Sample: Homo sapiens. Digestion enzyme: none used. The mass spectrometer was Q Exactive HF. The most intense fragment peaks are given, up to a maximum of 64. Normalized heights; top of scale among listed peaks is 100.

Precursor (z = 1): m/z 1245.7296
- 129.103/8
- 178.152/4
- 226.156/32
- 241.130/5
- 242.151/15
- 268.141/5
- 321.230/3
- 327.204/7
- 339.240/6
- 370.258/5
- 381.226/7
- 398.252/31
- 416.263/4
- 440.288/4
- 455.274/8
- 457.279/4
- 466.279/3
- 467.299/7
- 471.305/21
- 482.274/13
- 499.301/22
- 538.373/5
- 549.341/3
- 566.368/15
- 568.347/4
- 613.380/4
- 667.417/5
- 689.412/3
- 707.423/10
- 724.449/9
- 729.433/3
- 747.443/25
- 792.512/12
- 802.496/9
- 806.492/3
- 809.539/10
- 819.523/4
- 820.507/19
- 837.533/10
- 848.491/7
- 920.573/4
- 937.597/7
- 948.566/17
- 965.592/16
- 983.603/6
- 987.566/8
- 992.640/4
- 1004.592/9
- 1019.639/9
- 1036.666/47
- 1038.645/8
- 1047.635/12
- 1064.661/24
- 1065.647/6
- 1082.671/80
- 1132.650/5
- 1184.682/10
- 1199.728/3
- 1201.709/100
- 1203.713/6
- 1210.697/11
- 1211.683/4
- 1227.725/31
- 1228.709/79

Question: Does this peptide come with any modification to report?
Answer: Modifications to report: none.

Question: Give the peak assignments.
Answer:
ion	m/z
internal PK	226.156
b2+	242.151
internal TPK	327.204
internal PKI	339.240
a3+	370.258
b3+	398.252
internal TPKI	440.288
internal PKIQ	467.299
a4+	471.305
b4+	499.301
internal PKIQV	566.368
b6-NH3+	707.423
b6+	724.449
y6+	747.443
a7+	809.539
b7-H2O+	819.523
b7-NH3+	820.507
b7+	837.533
y7+	848.491
a8+	937.597
b8-NH3+	948.566
b8+	965.592
y8-NH3+	987.566
y8+	1004.592
a9+	1036.666
b9-NH3+	1047.635
b9+	1064.661
y9+	1132.650
precursor-H2O+	1227.725
precursor-NH3+	1228.709

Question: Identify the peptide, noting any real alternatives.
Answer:
  IQRTPKIQVY - almost certain, 99%

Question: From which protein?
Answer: Beta-2-microglobulin (B2M, P61769), residues 21 to 30.

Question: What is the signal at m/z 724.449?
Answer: m/z 724.449 is labelled b6+, which refers to the first 6 residues (IQRTPK), charge 1+.

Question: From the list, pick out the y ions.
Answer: y6, y7, y8 and y9.

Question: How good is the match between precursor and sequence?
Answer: Referenced to the computed m/z of 1245.7314, the error is -1.4 ppm.